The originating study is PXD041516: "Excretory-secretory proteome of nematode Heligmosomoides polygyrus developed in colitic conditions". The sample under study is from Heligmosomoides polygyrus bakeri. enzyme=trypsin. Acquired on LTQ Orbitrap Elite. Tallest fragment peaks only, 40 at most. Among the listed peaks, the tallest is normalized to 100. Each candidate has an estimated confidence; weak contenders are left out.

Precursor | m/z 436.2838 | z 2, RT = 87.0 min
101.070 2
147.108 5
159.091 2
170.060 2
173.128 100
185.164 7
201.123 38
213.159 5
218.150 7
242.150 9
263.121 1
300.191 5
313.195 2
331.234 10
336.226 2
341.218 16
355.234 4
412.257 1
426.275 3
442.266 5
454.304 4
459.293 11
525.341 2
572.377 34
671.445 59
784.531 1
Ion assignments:
  101.070 imm(Q)
  173.128 a2
  185.164 LV-28 internal
  201.123 b2
  213.159 LV internal
  218.150 y2
  242.150 LQ internal
  300.191 b3
  331.234 y3
  336.226 y6^2
  341.218 VLQ internal
  355.234 LQI internal
  442.266 y4-17
  454.304 LVLQ internal
  459.293 y4
  572.377 y5
  671.445 y6
  784.531 y7
Peptide matches:
* SLVLQIAK: very high
Modified residues: none
Error: -0.9 ppm
Intensity explained: 94%
Bonds covered: 6 of 7
Source protein: Malate dehydrogenase (HPBE_LOCUS15304, A0A3P8B629)
Protein positions: 18-25
Termini: one end was not made by the enzyme
Residues the ladder does not order: A7-K8